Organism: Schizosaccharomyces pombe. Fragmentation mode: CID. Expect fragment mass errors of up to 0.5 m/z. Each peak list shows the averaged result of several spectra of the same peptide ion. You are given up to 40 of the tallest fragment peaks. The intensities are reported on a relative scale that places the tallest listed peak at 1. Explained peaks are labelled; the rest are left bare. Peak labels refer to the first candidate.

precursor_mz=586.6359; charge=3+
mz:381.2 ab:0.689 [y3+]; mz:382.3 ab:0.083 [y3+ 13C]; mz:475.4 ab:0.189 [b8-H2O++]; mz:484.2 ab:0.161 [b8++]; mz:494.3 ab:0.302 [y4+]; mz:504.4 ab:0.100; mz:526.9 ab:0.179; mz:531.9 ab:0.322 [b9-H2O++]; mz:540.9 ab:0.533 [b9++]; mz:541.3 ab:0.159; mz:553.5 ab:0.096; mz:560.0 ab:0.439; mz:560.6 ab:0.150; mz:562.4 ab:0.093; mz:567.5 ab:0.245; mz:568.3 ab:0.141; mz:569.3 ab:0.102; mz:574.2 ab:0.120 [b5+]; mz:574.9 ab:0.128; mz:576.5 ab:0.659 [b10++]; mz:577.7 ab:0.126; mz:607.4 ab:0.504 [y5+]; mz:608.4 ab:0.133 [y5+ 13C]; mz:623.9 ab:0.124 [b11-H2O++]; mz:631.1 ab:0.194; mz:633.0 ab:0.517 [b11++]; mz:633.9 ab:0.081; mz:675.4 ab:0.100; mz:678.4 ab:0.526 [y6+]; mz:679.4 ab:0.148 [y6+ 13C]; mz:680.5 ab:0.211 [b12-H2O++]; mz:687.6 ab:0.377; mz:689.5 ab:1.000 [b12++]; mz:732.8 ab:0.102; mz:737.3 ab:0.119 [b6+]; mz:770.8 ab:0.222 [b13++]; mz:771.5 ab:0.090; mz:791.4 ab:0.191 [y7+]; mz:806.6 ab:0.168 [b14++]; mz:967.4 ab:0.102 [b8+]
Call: AHM[Oxidation]AFYTELAILYAK [0.99]
Modified residues: oxidation on M3
Formula: C83H124N18O22S
Monoisotopic mass: 1756.8858 Da
Intensity explained: 71%
Protein match: Probable clathrin heavy chain (chc1, Q10161)
Position in protein: 1308-1322
Taxon: Schizosaccharomyces pombe